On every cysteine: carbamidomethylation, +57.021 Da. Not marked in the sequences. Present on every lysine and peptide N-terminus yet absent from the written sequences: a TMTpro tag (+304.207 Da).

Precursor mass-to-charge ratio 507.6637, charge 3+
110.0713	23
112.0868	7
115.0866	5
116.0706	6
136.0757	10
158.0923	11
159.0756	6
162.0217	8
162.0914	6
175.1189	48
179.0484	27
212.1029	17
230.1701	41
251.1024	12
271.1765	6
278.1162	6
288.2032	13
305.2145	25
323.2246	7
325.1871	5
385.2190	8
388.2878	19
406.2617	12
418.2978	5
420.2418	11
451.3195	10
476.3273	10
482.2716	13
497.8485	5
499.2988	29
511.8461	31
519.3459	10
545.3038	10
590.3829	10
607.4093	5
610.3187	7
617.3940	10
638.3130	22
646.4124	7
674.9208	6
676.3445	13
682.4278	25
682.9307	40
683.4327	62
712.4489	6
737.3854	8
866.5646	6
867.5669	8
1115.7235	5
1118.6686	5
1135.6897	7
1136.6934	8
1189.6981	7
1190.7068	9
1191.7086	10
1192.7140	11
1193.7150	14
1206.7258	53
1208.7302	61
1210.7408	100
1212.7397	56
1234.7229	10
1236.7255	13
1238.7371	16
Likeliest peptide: TLAKPNIR - very high, 99%
Mods: only the fixed ones
Formula: C56[13C]14H123N15[15N]4O17
Precursor error: -0.2 ppm
Share of listed intensity explained: 22%
Bond coverage: 6 of 7
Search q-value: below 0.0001
Observed mass: 1519.969 Da
Residues whose order the peaks leave open: P5-N6
Identified fragments:
* 112.0868 = immonium R-NH3
* 158.0923 = y1-NH3
* 175.1189 = y1
* 271.1765 = y2-NH3
* 288.2032 = y2
* 305.2145 = intact tag
* 385.2190 = y3-NH3
* 406.2617 = b1
* 482.2716 = y4-NH3
* 499.2988 = y4
* 511.8461 = b4 2+
* 519.3459 = b2
* 590.3829 = b3
* 617.3940 = b6 2+
* 1115.7235 = y7

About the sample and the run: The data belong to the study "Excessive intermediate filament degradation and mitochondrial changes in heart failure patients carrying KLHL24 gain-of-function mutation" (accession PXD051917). The origin of the sample is Homo sapiens. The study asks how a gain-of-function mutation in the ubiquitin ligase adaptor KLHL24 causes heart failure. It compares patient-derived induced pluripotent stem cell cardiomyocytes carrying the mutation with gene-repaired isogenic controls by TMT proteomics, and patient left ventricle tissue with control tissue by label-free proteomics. enzyme=trypsin. Fragmentation: HCD; instrument: Orbitrap Exploris 480.